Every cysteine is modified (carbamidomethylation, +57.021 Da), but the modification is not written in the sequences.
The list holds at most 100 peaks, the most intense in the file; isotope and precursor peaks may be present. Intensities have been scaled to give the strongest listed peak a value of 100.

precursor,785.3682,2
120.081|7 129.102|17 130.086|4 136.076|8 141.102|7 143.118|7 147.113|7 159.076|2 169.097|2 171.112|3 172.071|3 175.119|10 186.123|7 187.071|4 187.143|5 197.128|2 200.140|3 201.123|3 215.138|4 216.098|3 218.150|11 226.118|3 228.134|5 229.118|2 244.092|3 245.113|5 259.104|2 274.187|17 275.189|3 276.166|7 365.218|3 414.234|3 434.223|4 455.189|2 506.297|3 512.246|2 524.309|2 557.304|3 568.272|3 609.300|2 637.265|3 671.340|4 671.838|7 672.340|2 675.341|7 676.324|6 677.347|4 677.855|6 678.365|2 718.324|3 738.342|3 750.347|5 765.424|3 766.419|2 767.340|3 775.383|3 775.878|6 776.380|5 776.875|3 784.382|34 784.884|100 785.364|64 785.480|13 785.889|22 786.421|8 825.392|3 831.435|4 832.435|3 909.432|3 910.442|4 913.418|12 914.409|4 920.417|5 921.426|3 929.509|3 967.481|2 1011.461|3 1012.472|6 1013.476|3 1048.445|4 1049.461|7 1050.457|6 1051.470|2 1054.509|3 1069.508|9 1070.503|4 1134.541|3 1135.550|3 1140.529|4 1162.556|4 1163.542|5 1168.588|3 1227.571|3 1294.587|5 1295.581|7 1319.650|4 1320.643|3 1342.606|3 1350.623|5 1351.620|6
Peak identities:
m/z 175.12: y1
m/z 276.17: y2
m/z 637.27: y5
m/z 750.35: y6
m/z 913.42: y7
m/z 1012.47: y8
m/z 1069.51: y9
m/z 1140.53: y10
m/z 1227.57: y11
m/z 1342.61: y12
m/z 228.13: b3
m/z 1294.59: b13
m/z 200.14: a3
m/z 785.36: precursor(2+)
m/z 216.10: internal SAG
m/z 136.08: Imm-Y
m/z 1013.48: y8+i
m/z 1070.50: y9+i
m/z 1295.58: b13+i
Hits:
- GAVDSAGVYLNCSTR | confident
PTMs: only the fixed ones
Formula: C64H104N20O24S
Monoisotopic mass: 1568.7253 Da
Backbone bonds with an ion: 10 of 14
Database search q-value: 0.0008
Measured neutral mass: 1568.722 Da
Termini: one end was not made by the enzyme
Order not shown by the fragments: G1-V3, N11-S13

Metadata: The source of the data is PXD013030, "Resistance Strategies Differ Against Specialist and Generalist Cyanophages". Recorded for this sample: organism: Synechococcus; treatment: cyanophage infection. Enzyme: trypsin. How were the spectra acquired? On Q Exactive, using HCD.